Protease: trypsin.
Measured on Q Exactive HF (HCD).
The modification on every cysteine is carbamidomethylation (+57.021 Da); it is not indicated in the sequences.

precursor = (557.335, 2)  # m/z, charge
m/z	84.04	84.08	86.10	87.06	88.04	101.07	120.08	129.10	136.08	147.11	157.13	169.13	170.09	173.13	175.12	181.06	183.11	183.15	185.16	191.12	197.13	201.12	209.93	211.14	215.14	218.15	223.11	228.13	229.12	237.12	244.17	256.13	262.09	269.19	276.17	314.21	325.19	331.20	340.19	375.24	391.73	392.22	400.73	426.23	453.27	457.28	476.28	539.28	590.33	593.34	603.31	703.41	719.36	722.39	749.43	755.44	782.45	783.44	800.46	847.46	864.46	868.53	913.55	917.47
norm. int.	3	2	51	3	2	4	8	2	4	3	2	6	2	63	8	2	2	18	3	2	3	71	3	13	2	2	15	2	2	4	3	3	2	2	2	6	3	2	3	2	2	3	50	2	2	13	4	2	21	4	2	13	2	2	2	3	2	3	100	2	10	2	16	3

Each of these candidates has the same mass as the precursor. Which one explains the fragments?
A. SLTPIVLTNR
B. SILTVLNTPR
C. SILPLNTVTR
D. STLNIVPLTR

C
Looking at matched b and y ions, we get 4 for A, 7 for B, 12 for C and 2 for D.

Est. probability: 99%
Ion assignments:
y7 800.46
b2 201.12
a2 173.13
immonium L/I 86.10
y7^2 400.73
y5 590.33
int LP-28 183.15
y8 913.55
int LP 211.14
y6 703.41
y8^2 457.28
y1 175.12
b3 314.21
y4 476.28
int PLN 325.19
y7-17 783.44
y7-17^2 392.22
immonium N 87.06
y3 375.24
y7-18^2 391.73
int LN 228.13
int PLNT 426.23
y7-18 782.45
y2 276.17
b2-18 183.11